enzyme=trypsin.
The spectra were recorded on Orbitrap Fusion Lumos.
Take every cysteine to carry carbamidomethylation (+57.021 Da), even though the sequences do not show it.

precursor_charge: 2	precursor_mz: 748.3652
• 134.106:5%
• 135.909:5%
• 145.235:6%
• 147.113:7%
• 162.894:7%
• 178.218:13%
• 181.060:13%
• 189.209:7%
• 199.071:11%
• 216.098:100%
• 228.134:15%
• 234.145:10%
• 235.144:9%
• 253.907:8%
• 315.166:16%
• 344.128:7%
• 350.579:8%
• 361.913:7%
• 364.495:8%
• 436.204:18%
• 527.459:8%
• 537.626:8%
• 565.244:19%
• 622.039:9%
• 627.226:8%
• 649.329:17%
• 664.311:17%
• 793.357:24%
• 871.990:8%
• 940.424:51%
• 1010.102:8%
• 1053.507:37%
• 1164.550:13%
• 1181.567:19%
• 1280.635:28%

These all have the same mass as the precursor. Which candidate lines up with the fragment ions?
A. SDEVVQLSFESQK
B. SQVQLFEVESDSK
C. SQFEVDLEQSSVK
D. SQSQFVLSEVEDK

B
Matched b and y ions per candidate: 1 for A, 12 for B, 3 for C and 3 for D.

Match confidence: 99%
Identified fragments: {"147.113": "y1", "234.145": "y2", "436.204": "y4", "565.244": "y5", "664.311": "y6", "793.357": "y7", "940.424": "y8", "1053.507": "y9", "1181.567": "y10", "1280.635": "y11", "216.098": "b2", "315.166": "b3", "1164.550": "y10-17", "199.071": "b2-17", "228.134": "internal QV"}